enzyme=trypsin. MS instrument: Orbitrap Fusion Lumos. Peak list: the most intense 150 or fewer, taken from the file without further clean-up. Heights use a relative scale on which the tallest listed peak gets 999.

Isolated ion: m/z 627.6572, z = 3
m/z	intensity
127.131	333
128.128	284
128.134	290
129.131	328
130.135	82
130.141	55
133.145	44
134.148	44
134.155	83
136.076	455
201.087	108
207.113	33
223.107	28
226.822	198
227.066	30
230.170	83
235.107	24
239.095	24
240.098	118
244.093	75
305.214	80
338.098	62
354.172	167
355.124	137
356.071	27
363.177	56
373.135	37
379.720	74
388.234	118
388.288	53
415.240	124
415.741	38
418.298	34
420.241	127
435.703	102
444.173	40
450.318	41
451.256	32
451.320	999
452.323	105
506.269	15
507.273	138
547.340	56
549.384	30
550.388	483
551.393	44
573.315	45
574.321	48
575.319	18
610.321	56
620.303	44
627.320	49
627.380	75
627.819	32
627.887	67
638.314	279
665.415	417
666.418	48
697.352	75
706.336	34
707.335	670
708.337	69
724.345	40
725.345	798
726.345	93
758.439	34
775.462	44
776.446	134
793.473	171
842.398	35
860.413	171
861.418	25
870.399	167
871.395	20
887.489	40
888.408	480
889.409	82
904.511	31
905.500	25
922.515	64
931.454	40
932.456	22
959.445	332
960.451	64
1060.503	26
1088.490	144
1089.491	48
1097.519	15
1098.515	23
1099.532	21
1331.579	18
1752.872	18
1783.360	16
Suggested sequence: (+304.21)-DSMSYAEQDVK(+304.21)
ID confidence: secure, 99%
Close rivals: nothing close
Mods: a TMTpro tag on the N-terminus and a TMTpro tag on K11 | Molecular formula: C68[13C]14H131N15[15N]4O28S | Backbone bonds with an ion: 10 of 10 | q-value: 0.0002 | Neutral mass: 1879.950 Da | Order taken from the database: none
Identified fragments: y1 451.320, b4 725.345, b4-H2O 707.335, y2 550.388, b5 888.408, immonium Y 136.076, y3 665.415, tag reporter 127.131, b6 959.445, tag reporter 129.131, tag reporter 128.134, tag reporter 128.128, b3 638.314, a5 860.413, y4 793.473, b5-H2O 870.399, b7 1088.490, b2 507.273, int(EQD-H2O) 355.124, y4-NH3 776.446, b1 420.241, y4-H2O 2+ 388.234, int(AE) 201.087, y1 iso1 452.323, b4 iso1 726.345, tag reporter 134.155, b5 iso1 889.409, tag reporter 130.135, whole tag 305.214, a4 697.352, int(QD) 244.093, b4-H2O iso1 708.337, b6 iso1 960.451, y5 922.515, a3 610.321, tag reporter 130.141, y3 iso1 666.418, b7 iso1 1089.491, y4-H2O 775.462, tag reporter 133.145, y2 iso1 551.393, tag reporter 134.148, b3-H2O 620.303, int(AEQD) 444.173, a6 931.454, int(EQD) 373.135, int(YA-CO) 207.113, y5-H2O 904.511, a5 iso1 861.418, int(YA) 235.107, a6 iso1 932.456, b5-H2O iso1 871.395, b9 1331.579